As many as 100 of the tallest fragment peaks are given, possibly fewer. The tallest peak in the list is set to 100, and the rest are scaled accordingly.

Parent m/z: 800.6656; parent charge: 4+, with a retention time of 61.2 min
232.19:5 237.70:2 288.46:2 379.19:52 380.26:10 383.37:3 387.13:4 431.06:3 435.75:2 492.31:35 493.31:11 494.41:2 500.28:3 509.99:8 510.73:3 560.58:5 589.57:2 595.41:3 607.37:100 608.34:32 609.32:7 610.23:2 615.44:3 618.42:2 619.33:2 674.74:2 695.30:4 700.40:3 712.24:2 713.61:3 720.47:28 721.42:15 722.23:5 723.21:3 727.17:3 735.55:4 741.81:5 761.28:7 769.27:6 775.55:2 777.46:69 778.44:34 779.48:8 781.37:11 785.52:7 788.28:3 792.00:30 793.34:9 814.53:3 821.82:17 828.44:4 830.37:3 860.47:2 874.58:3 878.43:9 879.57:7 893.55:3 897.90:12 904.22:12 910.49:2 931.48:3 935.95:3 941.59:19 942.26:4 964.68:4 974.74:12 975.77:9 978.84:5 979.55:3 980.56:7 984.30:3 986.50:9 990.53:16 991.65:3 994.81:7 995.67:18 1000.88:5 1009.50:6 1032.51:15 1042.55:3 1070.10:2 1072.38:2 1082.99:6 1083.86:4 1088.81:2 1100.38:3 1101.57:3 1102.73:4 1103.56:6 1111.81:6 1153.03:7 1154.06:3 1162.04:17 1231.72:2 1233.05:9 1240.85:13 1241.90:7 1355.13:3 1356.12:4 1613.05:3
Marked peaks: 232.19 is y2, 379.19 is y3, 380.26 is y3 isotope, 435.75 is b8^2, 492.31 is y4, 607.37 is y5, 608.34 is y5 isotope, 720.47 is y6, 721.42 is y6 isotope, 777.46 is y7, 778.44 is y7 isotope, 860.47 is y8-18, 878.43 is y8, 941.59 is b26^3, 974.74 is b17^2, 979.55 is y9, 986.50 is y18^2, 990.53 is b27^3, 1032.51 is b18^2 or y28-18^3, 1162.04 is b21^2, 1240.85 is b23^2
Rank 1: SISITVIRDDQQQQHVVDTGTTGLDLFGR
Confidence: confident, 99%
Modified residues: none
Formula: C136H223N41O48
Precursor error: +2.0 ppm
Backbone bonds with an ion: 11 of 28
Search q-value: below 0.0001
Taxon: Cutibacterium granulosum
Order not fixed by the main ion series: S1-R8, D9-Q11, Q12-V17, D18-G20, G28-R29

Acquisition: Sample organism: Cutibacterium granulosum DSM 20700. The digestion used trypsin. MS/MS on Orbitrap Fusion Lumos, fragmentation by CID. Fragment masses are of low resolution, good to about 0.5 m/z.